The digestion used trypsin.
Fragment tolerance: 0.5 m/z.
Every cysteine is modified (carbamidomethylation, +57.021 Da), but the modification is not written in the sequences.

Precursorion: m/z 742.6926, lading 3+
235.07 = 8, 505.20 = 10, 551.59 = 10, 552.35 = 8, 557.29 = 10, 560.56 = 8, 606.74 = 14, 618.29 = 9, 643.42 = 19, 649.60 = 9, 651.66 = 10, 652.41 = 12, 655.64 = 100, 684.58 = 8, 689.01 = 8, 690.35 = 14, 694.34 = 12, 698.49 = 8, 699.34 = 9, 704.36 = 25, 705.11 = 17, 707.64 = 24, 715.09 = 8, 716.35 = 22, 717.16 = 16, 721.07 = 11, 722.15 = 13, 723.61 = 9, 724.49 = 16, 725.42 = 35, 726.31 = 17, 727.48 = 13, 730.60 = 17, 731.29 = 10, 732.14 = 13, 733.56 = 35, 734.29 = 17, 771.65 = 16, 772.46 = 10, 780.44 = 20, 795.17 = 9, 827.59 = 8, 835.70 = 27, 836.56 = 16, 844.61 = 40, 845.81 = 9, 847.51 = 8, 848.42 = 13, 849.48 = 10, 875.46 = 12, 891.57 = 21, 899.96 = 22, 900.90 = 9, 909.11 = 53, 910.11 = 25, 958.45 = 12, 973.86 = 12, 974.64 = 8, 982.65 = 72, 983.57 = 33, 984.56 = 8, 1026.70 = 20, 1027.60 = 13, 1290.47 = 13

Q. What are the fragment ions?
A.
y4: 505.20
y5: 618.29
y7: 875.46
y12++: 716.35
y13++: 780.44
y14++: 844.61
y15++: 909.11
y16++: 982.65
y16+++: 655.64
b6: 795.17
b17++: 1026.70
y17-H2O+++: 698.49
a2: 235.07

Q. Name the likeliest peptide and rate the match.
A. DFFEQQEAEKVEQLKSDR
Match probability: 0.99

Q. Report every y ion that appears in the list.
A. y4, y5, y7, y12, y13, y14, y15 and y16.

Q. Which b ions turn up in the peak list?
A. b6 and b17.

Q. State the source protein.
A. Eukaryotic translation initiation factor 3 subunit A (A0A8W8INP3), residues 719 to 736; it is shared, with other genes numbering 1.

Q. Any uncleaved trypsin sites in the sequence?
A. Count: 2. Location: after K10 and K15.